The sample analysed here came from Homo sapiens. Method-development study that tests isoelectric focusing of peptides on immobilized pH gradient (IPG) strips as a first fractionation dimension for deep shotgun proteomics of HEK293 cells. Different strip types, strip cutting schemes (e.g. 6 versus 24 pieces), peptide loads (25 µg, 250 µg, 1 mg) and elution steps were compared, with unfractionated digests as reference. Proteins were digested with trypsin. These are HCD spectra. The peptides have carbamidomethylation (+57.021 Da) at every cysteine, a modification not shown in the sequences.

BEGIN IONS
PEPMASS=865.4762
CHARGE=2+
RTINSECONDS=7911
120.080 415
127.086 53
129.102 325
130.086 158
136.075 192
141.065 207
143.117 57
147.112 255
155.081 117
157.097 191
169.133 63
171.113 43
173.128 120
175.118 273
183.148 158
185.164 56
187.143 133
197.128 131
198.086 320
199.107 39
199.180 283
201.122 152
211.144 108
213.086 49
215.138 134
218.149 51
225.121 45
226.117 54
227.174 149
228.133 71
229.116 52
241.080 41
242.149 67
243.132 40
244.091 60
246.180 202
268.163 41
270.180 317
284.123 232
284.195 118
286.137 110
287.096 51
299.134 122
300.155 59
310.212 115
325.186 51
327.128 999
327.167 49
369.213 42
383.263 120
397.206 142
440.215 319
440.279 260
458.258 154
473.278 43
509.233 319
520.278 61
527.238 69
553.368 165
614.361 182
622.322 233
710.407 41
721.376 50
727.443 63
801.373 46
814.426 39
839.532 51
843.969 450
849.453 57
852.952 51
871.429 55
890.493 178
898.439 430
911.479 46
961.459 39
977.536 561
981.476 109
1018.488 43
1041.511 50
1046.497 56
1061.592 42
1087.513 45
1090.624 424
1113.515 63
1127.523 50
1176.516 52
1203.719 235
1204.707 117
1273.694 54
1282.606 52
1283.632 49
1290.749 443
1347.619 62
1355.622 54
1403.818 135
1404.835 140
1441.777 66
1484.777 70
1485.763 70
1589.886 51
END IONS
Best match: (+43.01)-PGELSLLSYIRPDVK
Confidence: 99%
Modifications: carbamylation on the N-terminus
Formula: C78H128N20O24
Theoretical neutral mass: 1728.9410 Da
Mass error: -1.8 ppm
Intensity explained: 49%
Backbone bonds with an ion: 12 of 14
From protein: S1 RNA-binding domain-containing protein 1 (SRBD1, Q8N5C6)
Residues: 343-357
Taxon: Homo sapiens
Measured neutral mass: 1728.938 Da
Residues whose order the peaks leave open: S8-Y9, P12-D13
Assigned peaks: 147.112 [y1] | 246.180 [y2] | 458.258 [y4] | 614.361 [y5] | 727.443 [y6] | 977.536 [y8] | 1090.624 [y9] | 1290.749 [y11] | 1403.818 [y12] | 1589.886 [y14] | 141.065 [b1] | 198.086 [b2] | 327.128 [b3] | 440.215 [b4] | 527.238 [b5] | 1484.777 [b13] | 129.102 [y1-H2O] | 130.086 [y1-NH3] | 509.233 [b5-H2O] | 622.322 [b6-H2O] | 299.134 [a3] | 173.128 [LS-CO internal] | 199.180 [LL-CO internal] | 201.122 [LS internal] | 213.086 [PD internal] | 215.138 [EL-CO internal] | 225.121 [EL-H2O internal] | 227.174 [LL internal] | 243.132 [EL internal] | 300.155 [GEL internal] | 136.075 [imm Y]